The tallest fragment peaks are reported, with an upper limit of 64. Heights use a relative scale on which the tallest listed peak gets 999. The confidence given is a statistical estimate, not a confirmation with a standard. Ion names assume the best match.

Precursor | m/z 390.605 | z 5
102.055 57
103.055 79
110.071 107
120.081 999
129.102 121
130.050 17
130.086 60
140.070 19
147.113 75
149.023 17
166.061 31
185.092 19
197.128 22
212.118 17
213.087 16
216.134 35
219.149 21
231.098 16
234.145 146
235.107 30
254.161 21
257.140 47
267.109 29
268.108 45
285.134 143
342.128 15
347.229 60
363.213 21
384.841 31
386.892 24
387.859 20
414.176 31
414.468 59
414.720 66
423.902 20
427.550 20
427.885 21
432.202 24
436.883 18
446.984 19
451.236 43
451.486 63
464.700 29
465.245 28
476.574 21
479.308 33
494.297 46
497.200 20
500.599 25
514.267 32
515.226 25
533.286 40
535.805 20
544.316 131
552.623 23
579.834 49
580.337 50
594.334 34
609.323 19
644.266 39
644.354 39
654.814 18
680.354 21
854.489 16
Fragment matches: 147.113 [y1+] | 234.145 [y2+] | 347.229 [y3+] | 494.297 [y4+] | 609.323 [y5+] | 544.316 [y9++] | 363.213 [y9+++] | 579.834 [y10++] | 386.892 [y10+++] | 644.354 [y11++] | 432.202 [b3+] | 129.102 [y1-H2O+] | 130.086 [y1-NH3+] | 216.134 [y2-H2O+] | 535.805 [y9-NH3++] | 213.087 [internal ET-H2O] | 231.098 [internal ET] | 254.161 [internal PR] | 257.140 [internal FH-CO] | 267.109 [internal HE] | 285.134 [internal FH] | 414.176 [internal FHE] | 479.308 [internal PRPK] | 497.200 [internal HETE] | 515.226 [internal FHET] | 594.334 [internal PRPKD] | 102.055 [E immonium] | 110.071 [H immonium] | 120.081 [F immonium] | 580.337 [y10++ 13C]
First choice: FFHETEAPRPKDFLSK
Confidence in the match: 95%
Mods: none | Elemental formula: C91H133N23O25 | Bond coverage: 9 of 15 | Source protein: NADH dehydrogenase [ubiquinone] 1 alpha subcomplex subunit 6 (NDUFA6, P56556) | Position in protein: 106-121

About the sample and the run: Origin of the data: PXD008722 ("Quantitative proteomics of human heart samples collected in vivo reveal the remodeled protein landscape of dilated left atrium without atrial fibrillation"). The material is from Homo sapiens. Recorded for this sample: material: right atrium biopsy; clinical group: mitral valve regurgitation; fraction: 5. The proteins underwent trypsin digestion. The instrument was Q Exactive, and the fragmentation method was HCD.